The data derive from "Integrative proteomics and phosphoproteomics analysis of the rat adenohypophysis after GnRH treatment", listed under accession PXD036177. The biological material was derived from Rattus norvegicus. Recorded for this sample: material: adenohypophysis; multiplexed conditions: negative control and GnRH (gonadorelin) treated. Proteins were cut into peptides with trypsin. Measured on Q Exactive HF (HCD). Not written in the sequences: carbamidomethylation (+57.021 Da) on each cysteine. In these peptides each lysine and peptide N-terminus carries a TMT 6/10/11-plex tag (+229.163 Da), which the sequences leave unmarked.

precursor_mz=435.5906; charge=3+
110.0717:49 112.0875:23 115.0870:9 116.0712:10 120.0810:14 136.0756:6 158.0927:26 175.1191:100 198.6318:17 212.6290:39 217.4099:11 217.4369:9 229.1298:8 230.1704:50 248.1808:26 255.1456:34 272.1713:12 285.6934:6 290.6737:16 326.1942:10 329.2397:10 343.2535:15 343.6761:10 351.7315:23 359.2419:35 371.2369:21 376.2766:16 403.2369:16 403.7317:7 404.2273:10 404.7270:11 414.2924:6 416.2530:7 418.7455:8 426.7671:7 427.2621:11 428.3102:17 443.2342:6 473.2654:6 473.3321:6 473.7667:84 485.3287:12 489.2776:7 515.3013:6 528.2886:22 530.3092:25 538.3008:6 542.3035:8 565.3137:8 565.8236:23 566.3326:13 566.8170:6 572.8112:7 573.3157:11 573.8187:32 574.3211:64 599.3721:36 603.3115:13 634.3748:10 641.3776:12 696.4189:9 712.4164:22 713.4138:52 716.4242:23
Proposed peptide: KDEDIAR, 95%
Molecular formula: C50[13C]8H99N13[15N]2O18 | Monoisotopic mass: 1303.7502 Da | Backbone bonds with an ion: 5 of 6 | Neutral mass: 1303.750 Da | Stretches of unproven order: K1-D2
Marked peaks: 112.09 is R-17 immonium; 158.09 is y1-17; 175.12 is y1; 229.13 is y2-17; 230.17 is intact tag; 351.73 is b2^2+; 359.24 is y3; 416.25 is b3^2+; 473.77 is b4^2+; 530.31 is b5^2+; 565.82 is b6^2+; 603.31 is y5